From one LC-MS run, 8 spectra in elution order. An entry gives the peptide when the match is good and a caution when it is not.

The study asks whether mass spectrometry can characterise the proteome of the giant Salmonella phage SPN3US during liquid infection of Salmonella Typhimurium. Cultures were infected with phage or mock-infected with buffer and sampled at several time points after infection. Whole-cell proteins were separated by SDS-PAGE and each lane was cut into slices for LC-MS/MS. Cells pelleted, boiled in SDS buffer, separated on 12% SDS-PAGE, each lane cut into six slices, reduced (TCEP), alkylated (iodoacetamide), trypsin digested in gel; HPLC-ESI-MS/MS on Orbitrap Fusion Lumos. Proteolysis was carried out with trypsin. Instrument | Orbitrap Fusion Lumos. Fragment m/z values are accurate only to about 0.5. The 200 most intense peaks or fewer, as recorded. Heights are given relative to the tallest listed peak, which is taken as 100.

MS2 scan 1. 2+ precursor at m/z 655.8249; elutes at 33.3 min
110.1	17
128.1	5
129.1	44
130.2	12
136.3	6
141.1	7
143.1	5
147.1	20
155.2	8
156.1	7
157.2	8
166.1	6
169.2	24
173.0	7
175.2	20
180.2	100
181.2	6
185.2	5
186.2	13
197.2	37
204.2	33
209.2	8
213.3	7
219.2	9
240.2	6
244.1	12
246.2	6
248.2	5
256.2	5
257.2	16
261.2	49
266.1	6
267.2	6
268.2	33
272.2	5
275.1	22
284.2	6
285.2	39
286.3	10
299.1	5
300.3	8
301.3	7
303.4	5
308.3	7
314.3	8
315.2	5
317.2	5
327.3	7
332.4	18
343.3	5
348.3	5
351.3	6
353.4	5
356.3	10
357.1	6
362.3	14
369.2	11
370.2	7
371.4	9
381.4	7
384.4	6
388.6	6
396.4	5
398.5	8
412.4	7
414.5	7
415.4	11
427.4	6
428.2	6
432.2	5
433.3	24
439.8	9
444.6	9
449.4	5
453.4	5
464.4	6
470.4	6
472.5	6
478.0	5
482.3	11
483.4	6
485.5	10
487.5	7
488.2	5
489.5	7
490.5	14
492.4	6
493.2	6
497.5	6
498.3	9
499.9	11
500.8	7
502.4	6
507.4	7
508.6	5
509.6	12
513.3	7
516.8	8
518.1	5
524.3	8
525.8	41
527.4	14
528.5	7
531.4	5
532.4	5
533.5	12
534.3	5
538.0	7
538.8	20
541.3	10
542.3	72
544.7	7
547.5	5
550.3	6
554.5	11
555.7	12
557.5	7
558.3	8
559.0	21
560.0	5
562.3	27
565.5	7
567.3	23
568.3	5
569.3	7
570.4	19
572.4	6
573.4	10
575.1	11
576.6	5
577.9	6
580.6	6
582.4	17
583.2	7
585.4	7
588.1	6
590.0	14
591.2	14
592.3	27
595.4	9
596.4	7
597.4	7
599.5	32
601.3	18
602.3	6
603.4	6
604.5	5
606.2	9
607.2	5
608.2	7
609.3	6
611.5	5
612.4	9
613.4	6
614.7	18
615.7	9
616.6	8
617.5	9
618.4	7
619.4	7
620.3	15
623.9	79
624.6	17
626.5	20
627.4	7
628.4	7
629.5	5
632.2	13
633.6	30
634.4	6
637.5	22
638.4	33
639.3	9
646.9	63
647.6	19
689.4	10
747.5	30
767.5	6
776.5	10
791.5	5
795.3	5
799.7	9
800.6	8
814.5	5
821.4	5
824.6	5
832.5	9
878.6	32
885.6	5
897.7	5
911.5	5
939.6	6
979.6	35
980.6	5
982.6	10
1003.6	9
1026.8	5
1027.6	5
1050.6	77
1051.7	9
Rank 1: LM(ox)ATMK(cam)EASAGK
Certainty: 0.75
Neutral mass: 1309.635 Da
Identified fragments:
129.1,y_1-H2O+
147.1,y_1+
186.2,y_2-H2O+
204.2,y_2+
261.2,b_2+
275.1,y_3+
314.3,b_3-H2O+
332.4,b_3+
362.3,y_4+
433.3,y_5+ or b_4+
439.8,y_8++ or b_7++
490.5,y_9++
525.8,y_10++
562.3,y_6+
599.5,y_11++
646.9,precursor-H2O++
747.5,y_7+
878.6,y_8+
979.6,y_9+
980.6,y_9+ isotope
1050.6,y_10+
1051.7,y_10+ isotope

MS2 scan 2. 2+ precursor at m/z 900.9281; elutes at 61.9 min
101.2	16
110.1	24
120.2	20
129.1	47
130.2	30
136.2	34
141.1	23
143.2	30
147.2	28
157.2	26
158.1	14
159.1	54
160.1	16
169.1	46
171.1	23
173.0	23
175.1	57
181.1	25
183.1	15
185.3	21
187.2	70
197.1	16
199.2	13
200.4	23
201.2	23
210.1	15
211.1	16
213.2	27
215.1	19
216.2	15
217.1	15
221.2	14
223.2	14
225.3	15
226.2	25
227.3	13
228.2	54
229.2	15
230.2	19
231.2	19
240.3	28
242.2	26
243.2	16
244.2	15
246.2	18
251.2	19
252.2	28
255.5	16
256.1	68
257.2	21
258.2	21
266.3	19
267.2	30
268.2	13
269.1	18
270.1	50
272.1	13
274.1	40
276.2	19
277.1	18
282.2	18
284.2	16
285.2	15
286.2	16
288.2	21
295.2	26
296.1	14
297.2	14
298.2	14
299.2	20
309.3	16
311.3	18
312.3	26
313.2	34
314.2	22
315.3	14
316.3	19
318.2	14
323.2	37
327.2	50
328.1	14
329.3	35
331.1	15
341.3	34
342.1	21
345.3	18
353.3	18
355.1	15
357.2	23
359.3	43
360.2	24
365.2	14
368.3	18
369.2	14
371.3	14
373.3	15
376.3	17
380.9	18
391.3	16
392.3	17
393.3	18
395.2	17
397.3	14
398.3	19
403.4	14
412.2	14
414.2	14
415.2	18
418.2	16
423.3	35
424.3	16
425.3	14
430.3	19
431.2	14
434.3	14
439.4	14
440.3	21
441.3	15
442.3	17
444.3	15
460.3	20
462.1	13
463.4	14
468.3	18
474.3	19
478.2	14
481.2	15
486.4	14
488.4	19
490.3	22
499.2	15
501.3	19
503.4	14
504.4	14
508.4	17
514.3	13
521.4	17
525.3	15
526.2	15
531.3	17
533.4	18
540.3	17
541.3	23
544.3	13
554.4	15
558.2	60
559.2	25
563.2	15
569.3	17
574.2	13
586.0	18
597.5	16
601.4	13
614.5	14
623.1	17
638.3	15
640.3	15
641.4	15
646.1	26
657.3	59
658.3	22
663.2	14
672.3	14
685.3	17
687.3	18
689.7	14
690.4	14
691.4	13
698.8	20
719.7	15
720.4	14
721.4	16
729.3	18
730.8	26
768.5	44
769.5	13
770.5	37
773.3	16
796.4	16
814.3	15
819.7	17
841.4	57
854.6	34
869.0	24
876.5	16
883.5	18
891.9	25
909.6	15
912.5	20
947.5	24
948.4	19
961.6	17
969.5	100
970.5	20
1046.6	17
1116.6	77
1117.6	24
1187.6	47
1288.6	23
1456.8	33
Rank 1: GESAPATAFGAAIVGGDN(-nh3)GR
Certainty: 0.70
Neutral mass: 1799.842 Da
Identified fragments:
120.2,immonium F
159.1,a_2+
169.1,b_2-H2O+
175.1,y_1+
187.2,b_2+
246.2,a_3+
256.1,b_3-H2O+
274.1,b_3+
327.2,b_4-H2O+
329.3,y_3+
345.3,b_4+
414.2,a_5+
442.3,b_5+
444.3,y_4+
501.3,y_5+
558.2,y_6+
559.2,y_6+ isotope
614.5,b_7+
657.3,y_7+
658.3,y_7+ isotope
685.3,b_8+
770.5,y_8+
841.4,y_9+
891.9,precursor-H2O++
912.5,y_10+
969.5,y_11+
970.5,y_11+ isotope
1116.6,y_12+
1117.6,y_12+ isotope
1187.6,y_13+
1288.6,y_14+
1456.8,y_16+

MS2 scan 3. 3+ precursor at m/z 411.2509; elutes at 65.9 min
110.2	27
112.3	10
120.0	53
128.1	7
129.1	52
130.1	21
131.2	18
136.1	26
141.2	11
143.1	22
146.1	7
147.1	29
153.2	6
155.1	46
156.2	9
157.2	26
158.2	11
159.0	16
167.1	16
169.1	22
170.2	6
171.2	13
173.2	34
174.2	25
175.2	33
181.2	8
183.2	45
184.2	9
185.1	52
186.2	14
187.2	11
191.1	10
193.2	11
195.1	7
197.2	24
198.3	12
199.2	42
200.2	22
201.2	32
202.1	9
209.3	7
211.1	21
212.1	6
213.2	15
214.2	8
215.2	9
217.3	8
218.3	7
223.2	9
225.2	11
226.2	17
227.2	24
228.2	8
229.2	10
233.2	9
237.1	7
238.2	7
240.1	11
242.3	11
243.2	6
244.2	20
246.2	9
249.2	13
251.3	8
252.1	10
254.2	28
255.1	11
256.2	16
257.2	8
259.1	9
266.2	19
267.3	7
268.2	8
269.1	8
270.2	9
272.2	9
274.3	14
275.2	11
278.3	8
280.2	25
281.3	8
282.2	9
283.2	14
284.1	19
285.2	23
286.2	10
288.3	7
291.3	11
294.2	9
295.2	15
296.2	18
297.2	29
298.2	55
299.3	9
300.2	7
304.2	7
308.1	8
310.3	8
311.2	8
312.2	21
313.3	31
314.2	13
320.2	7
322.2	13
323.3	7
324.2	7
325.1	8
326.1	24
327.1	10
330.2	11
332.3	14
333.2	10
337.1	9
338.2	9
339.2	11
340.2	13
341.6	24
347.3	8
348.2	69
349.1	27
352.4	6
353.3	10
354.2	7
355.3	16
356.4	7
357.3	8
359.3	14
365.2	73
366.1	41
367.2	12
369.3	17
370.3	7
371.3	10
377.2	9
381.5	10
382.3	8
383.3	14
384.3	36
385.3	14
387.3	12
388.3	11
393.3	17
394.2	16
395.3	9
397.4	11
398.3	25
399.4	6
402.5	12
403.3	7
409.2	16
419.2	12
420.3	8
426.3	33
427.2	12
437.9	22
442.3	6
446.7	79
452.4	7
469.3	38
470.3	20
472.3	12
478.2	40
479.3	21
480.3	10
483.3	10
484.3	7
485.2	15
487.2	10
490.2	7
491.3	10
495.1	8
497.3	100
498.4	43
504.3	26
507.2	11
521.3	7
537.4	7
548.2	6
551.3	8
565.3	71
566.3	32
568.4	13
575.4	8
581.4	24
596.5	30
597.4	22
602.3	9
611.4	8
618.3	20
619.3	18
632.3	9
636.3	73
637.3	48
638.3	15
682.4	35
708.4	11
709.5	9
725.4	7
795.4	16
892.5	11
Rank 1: KLAIAVASIW(diox)K
Certainty: 0.90
PTMs: dioxidation on W10
Bond coverage: 9 of 10
Neutral mass: 1230.731 Da
Identified fragments:
129.1,y_1-H2O+
147.1,y_1+
183.2,y_2++
242.3,b_2+
249.2,b_5++
285.2,a_3+
295.2,b_3-H2O+
313.3,b_3+
365.2,y_2+
426.3,b_4+
427.2,b_4+ isotope
478.2,y_3+
497.3,b_5+
498.4,b_5+ isotope
565.3,y_4+
566.3,y_4+ isotope
596.5,b_6+
636.3,y_5+

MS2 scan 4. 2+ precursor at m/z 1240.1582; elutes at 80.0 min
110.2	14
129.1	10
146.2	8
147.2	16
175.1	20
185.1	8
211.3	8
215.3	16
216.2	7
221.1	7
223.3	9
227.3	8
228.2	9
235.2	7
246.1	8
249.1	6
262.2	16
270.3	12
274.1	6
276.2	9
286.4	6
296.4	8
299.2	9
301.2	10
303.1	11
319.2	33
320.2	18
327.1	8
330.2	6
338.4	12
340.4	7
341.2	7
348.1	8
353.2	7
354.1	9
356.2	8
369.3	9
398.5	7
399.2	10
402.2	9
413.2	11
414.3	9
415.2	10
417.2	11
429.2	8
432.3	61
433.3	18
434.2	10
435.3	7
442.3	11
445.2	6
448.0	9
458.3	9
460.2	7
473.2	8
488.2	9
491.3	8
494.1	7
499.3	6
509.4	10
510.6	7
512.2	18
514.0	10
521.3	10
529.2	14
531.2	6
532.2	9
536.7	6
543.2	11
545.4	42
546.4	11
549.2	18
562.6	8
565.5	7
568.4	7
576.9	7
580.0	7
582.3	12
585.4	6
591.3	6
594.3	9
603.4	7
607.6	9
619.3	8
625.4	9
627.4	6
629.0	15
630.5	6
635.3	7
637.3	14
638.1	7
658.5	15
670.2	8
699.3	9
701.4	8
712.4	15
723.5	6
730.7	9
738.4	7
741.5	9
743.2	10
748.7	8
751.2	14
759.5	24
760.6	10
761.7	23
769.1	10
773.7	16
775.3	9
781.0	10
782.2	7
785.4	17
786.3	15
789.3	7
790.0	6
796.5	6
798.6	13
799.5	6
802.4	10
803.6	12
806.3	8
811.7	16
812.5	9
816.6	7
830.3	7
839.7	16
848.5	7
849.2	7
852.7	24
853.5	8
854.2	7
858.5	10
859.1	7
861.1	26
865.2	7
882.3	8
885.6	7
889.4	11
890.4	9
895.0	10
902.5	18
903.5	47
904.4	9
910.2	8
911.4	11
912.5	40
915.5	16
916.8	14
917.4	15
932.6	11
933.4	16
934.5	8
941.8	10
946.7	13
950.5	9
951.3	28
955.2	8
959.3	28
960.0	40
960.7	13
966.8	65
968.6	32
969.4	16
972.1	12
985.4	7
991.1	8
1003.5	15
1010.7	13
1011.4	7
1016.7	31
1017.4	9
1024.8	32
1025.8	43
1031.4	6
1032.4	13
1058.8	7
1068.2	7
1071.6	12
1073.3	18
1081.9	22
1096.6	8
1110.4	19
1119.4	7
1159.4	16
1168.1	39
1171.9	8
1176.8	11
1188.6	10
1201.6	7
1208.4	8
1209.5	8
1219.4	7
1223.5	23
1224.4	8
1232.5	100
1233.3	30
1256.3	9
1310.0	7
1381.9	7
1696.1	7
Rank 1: W(diox)GASDVHFVRPVHTVTLLLGDK
Certainty: 0.85
PTMs: dioxidation on W1
Bond coverage: 14 of 21
Neutral mass: 2478.302 Da
Identified fragments:
110.2,immonium H
147.2,y_1+
262.2,y_2+
276.2,b_2+
301.2,y_3-H2O+
319.2,y_3+ or a_3+
415.2,y_4-NH3+
432.3,y_4+
433.3,y_4+ isotope
434.2,b_4+
521.3,a_5+
531.2,b_5-H2O+
545.4,y_5+
546.4,y_5+ isotope
549.2,b_5+
658.5,y_6+
741.5,y_7-H2O+
759.5,y_7+
760.6,y_7+ isotope
785.4,b_7+
858.5,y_8+
916.8,y_16++
932.6,b_8+
1003.5,a_9+
1024.8,b_18++
1096.6,y_10+

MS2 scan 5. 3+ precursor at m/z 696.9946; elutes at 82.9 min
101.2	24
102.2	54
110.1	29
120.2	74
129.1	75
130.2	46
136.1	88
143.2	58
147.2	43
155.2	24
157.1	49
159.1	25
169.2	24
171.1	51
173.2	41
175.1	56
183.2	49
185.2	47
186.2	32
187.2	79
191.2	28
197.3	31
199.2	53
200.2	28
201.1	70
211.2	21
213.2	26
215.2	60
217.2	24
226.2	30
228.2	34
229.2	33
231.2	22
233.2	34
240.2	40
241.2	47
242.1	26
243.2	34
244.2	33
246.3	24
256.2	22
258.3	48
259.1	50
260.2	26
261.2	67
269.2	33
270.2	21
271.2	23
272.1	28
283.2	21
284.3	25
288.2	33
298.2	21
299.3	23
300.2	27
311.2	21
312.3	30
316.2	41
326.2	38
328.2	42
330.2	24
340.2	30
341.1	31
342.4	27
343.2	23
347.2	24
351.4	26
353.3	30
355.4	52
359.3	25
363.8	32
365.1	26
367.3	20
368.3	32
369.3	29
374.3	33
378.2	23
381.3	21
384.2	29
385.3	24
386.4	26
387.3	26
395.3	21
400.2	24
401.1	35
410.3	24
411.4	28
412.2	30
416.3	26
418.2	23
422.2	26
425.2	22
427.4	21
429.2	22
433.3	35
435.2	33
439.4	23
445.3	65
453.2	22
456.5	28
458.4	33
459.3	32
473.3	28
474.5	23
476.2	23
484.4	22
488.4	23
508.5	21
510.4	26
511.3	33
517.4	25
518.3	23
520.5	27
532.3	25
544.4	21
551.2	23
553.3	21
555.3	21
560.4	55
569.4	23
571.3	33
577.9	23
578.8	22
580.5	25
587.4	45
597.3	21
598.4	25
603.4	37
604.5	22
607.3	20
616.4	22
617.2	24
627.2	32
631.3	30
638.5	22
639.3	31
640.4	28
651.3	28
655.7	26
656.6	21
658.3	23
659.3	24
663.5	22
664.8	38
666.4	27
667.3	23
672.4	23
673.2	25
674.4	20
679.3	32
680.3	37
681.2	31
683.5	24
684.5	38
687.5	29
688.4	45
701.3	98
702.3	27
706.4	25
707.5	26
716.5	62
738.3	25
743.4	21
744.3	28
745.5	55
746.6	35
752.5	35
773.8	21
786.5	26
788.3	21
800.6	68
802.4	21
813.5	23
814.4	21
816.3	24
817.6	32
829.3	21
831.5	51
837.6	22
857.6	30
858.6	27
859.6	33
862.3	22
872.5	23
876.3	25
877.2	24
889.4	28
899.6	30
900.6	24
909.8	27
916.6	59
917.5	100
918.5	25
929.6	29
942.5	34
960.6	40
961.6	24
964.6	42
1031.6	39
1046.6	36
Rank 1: (+26)-ELGFNNVEEAEDGVDALNK
Certainty: 0.90
PTMs: an acetaldehyde adduct on the N-terminus
Bond coverage: 16 of 18
Neutral mass: 2087.962 Da
Identified fragments:
120.2,immonium F
147.2,y_1+
241.2,a_2+
261.2,y_2+
269.2,b_2+
298.2,a_3+
326.2,b_3+
374.3,y_3+
445.3,y_4+
473.3,b_4+
560.4,y_5+
587.4,b_5+
659.3,y_6+
687.5,b_12++
701.3,b_6+
702.3,b_6+ isotope
716.5,y_7+
831.5,y_8+
929.6,b_8+
960.6,y_9+
961.6,y_9+ isotope
1031.6,y_10+

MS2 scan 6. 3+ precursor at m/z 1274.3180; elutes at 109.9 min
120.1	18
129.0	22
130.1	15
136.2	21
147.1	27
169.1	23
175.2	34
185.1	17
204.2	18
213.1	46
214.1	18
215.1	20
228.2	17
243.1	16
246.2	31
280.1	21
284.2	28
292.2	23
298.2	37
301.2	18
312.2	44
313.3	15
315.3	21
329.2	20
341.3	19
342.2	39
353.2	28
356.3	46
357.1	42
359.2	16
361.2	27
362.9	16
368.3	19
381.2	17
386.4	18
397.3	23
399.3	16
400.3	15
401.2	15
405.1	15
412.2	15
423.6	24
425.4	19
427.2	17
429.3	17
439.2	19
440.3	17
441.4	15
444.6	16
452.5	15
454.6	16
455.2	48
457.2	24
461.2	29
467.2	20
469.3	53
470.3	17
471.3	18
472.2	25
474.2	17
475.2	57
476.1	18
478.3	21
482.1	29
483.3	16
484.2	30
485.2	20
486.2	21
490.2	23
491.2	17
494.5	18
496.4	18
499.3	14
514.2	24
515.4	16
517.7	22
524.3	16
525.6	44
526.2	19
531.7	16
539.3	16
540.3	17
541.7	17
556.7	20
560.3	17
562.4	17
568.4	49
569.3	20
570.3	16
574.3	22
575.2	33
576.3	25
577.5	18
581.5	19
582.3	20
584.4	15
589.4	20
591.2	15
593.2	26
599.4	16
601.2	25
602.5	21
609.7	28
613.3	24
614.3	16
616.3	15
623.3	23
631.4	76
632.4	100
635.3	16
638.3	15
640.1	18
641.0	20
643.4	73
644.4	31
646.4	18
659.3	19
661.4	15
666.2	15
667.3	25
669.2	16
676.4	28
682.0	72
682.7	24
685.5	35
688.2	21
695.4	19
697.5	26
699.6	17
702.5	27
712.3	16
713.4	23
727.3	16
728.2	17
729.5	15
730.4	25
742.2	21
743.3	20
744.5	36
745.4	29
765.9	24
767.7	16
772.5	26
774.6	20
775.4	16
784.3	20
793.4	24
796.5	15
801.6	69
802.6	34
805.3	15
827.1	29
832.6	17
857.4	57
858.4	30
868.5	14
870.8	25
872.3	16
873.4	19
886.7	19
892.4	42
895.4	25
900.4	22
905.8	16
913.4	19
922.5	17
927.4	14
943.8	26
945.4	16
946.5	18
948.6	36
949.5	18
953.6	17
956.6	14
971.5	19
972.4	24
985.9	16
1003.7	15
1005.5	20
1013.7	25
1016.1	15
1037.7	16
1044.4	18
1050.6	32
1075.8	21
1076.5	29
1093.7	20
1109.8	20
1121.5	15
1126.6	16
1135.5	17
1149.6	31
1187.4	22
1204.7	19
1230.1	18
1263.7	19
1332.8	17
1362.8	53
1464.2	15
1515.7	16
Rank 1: YHQGHAVEQVNVPDVPSLYQLLQQQFGLGVNDVK with an M+1 precursor
Certainty: 0.95
PTMs: none
Bond coverage: 22 of 33
Neutral mass: 3819.932 Da (M+1 peak)
Identified fragments:
120.1,immonium F
147.1,y_1+
246.2,y_2+
301.2,b_2+
312.2,b_5++
361.2,y_3+
401.2,a_3+ or y_8++
412.2,b_3-NH3+
429.3,b_3+
475.2,y_4+
476.1,y_4+ isotope
486.2,b_4+
574.3,y_5+
575.2,b_10++
613.3,y_6-H2O+
623.3,b_5+
631.4,y_6+
632.4,b_11++
682.0,b_12++
744.5,y_7+
793.4,b_7+
801.6,y_8+
802.6,y_8+ isotope
922.5,b_8+
948.6,y_9+
949.5,y_9+ isotope
1050.6,b_9+
1076.5,y_10+
1149.6,b_10+
1204.7,y_11+
1263.7,b_11+
1332.8,y_12+
1362.8,b_12+

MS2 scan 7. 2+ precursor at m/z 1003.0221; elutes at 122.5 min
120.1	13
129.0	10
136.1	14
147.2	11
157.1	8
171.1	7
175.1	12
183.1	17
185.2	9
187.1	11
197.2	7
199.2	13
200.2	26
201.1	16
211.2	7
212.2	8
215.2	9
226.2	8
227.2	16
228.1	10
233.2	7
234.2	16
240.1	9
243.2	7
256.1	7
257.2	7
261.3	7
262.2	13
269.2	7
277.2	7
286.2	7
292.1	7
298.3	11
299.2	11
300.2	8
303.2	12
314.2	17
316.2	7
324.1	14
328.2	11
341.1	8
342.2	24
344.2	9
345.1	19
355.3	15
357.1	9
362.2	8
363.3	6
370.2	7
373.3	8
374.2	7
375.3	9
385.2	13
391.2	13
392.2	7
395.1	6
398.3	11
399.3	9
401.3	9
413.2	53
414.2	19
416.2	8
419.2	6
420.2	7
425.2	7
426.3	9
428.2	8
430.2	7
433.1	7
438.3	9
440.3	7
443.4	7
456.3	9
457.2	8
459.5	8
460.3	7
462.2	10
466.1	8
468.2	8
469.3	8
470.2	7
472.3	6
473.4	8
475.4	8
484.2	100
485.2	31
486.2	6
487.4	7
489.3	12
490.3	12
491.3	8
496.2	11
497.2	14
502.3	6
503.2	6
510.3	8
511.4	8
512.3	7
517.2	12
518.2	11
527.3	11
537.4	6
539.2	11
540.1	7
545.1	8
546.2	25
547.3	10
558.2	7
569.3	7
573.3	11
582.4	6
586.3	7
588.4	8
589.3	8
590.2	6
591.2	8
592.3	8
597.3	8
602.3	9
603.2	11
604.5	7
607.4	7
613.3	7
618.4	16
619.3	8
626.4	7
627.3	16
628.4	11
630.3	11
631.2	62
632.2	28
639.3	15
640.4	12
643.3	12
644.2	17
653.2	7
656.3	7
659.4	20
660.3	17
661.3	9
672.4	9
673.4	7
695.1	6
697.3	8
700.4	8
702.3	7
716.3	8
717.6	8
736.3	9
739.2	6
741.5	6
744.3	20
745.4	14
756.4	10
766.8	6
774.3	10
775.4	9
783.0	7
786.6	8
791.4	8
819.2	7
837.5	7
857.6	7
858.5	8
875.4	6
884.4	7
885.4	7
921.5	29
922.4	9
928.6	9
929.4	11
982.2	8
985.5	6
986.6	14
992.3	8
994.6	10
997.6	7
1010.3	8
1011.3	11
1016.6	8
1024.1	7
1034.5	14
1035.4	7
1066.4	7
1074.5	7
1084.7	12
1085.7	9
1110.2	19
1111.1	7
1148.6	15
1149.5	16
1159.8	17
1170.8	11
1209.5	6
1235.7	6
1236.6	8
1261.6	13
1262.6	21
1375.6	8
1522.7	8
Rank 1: (+26)-VTDAAFIINLFDLGGEQR
Certainty: 0.90
PTMs: an acetaldehyde adduct on the N-terminus
Bond coverage: 14 of 17
Neutral mass: 2004.030 Da
Identified fragments:
120.1,immonium F
157.1,y_1-H2O+
175.1,y_1+
199.2,a_2+
227.2,b_2+
286.2,y_2-NH3+
303.2,y_2+
314.2,a_3+
324.1,b_3-H2O+
342.2,b_3+
385.2,a_4+
395.1,b_4-H2O+
413.2,b_4+
456.3,a_5+
472.3,y_4-NH3+
484.2,b_5+
485.2,b_5+ isotope
489.3,y_4+
546.2,y_5+
547.3,y_5+ isotope
613.3,b_6-H2O+
631.2,b_6+ or y_11++
659.4,y_6+
744.3,b_7+
756.4,y_7-H2O+
774.3,y_7+
857.6,b_8+
921.5,y_8+
922.4,y_8+ isotope
1034.5,y_9+
1035.4,y_9+ isotope
1084.7,b_10+
1085.7,b_10+ isotope
1148.6,y_10+
1261.6,y_11+

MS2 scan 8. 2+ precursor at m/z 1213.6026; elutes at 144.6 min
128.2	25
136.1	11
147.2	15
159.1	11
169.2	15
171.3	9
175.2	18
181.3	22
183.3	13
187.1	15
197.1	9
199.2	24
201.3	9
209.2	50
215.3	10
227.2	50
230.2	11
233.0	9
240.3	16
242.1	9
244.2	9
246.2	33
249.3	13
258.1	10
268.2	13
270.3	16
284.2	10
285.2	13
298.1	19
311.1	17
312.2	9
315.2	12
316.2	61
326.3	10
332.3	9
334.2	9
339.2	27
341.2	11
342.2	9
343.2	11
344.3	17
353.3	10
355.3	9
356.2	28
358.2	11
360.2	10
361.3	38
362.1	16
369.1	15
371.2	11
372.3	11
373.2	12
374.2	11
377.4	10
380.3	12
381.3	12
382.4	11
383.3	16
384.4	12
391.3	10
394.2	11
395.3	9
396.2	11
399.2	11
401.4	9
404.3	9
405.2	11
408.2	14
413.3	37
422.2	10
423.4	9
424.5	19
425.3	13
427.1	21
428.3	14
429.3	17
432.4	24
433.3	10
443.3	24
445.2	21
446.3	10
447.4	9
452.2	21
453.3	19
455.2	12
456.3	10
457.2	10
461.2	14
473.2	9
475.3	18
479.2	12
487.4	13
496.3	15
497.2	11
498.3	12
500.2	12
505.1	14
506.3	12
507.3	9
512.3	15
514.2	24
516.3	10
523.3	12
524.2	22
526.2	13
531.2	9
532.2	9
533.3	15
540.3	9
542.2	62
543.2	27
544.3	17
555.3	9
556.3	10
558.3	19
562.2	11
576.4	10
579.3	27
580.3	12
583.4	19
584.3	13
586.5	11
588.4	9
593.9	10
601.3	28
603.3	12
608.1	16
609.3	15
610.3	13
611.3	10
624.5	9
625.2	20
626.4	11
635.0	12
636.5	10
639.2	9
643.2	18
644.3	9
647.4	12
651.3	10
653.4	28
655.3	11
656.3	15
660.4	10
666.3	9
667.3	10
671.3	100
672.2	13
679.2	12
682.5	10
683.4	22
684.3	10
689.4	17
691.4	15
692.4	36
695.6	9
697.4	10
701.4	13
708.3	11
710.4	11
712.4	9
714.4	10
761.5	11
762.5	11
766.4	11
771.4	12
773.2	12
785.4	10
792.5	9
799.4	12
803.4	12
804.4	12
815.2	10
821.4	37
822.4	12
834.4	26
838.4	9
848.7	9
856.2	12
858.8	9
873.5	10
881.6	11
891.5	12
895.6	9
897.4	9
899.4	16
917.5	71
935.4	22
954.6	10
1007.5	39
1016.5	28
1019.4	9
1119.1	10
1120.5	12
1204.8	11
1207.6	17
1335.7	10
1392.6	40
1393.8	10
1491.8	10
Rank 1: (ac)-LAEGEEYTVGQSISVELFADVK
Certainty: 0.90
PTMs: acetylation on the N-terminus
Bond coverage: 17 of 21
Neutral mass: 2425.191 Da
Identified fragments:
128.2,a_1+
136.1,immonium Y
147.2,y_1+
199.2,a_2+
209.2,b_2-H2O+
227.2,b_2+
246.2,y_2+
343.2,y_3-H2O+
344.3,y_3-NH3+
356.2,b_3+
361.3,y_3+
413.3,b_4+
542.2,b_5+
543.2,b_5+ isotope
579.3,y_5+
580.3,y_5+ isotope
671.3,b_6+
672.2,b_6+ isotope
692.4,y_6+
821.4,y_7+
822.4,y_7+ isotope
834.4,b_7+
917.5,b_8-H2O+
935.4,b_8+
1007.5,y_9+
1016.5,b_9-H2O+
1204.8,precursor-H2O++
1207.6,y_11+
1335.7,y_12+
1392.6,y_13+
1393.8,y_13+ isotope
1491.8,y_14+